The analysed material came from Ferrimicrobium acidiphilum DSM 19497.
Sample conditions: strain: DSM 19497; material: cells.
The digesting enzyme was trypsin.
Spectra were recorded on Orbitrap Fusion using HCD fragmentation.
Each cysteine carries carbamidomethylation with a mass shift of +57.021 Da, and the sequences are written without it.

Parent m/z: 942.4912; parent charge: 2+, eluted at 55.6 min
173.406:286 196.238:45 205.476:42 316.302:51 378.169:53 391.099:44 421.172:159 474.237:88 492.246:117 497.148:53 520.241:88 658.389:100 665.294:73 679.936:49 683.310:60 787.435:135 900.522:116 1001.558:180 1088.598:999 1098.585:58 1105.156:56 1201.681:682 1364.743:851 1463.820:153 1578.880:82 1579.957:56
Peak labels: 378.17 = internal DVY, 421.17 = b4+, 492.25 = a5+, 520.24 = b5+, 658.39 = y5+, 665.29 = b6-H2O+, 683.31 = b6+, 787.44 = y6+, 900.52 = y7+, 1001.56 = y8+, 1088.60 = y9+, 1201.68 = y10+, 1364.74 = y11+, 1463.82 = y12+
Hits:
1. FGTDVYISTLEQLLER - 0.99
Modified residues: none
Elemental formula: C85H134N20O28
Precursor error: +0.1 ppm
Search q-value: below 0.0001
Protein match: Acetophenone carboxylase delta subunit (apc4, A0A0D8FXP2)
Protein positions: 211-226
Species: Ferrimicrobium acidiphilum
Precursor neutral mass: 1882.968 Da
Order not fixed by the main ion series: F1-D4, Q12-R16